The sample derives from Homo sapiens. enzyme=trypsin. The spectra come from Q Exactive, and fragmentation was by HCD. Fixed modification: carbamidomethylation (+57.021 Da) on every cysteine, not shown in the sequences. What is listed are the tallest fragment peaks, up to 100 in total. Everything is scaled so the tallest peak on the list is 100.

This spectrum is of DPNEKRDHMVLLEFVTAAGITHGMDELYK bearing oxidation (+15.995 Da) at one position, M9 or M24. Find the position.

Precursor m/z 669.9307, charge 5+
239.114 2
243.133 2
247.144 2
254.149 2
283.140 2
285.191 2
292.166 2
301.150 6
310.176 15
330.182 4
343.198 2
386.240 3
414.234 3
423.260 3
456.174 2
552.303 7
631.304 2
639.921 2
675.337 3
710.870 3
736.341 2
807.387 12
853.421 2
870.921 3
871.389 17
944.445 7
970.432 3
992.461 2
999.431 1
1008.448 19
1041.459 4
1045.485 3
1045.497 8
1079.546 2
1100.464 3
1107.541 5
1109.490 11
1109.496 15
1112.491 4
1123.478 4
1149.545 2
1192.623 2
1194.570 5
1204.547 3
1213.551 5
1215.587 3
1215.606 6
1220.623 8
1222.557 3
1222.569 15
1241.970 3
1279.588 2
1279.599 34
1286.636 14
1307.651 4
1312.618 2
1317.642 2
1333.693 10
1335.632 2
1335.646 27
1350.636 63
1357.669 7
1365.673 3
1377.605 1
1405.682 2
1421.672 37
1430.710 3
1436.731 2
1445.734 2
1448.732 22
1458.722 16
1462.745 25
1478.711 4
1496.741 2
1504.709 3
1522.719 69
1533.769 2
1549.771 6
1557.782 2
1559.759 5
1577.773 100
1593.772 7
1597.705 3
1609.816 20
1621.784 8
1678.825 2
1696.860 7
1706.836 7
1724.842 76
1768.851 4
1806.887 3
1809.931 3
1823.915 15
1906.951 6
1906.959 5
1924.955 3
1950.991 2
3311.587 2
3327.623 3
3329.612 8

Looking at y14 at 1522.719, b13 at 1577.773 and b14 at 1724.842, the match is with M24, not with M9. The peptide is DPNEKRDHMVLLEFVTAAGITHGM(ox)DELYK; the site is M24.

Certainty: 0.99
Ion assignments:
239.114,TH internal
243.133,LE internal
247.144,FV internal
292.166,y2-H2O
301.150,TAAG internal
310.176,y2
343.198,VTAA internal
423.260,y3
456.174,b4
552.303,y4
807.387,y7-CH4SO
871.389,y7
944.445,y8-CH4SO
992.461,b8
1008.448,y8
1045.497,y9-CH4SO
1109.490,y9
1194.570,a10
1204.547,b10-H2O
1215.606,y11-CH4SO
1222.569,b10
1279.599,y11
1286.636,y12-CH4SO
1307.651,a11
1317.642,b11-H2O
1335.646,b11
1350.636,y12
1357.669,y13-CH4SO
1421.672,y13
1430.710,b12-H2O
1436.731,y25-H2O++
1445.734,y25++
1448.732,b12
1458.722,y14-CH4SO
1504.709,y14-H2O
1522.719,y14
1549.771,a13
1557.782,y15-CH4SO
1559.759,b13-H2O
1577.773,b13
1621.784,y15
1706.836,b14-H2O
1724.842,b14
1768.851,y16
1806.887,b15-NH3
1823.915,b15
1906.951,b16-H2O
1924.955,b16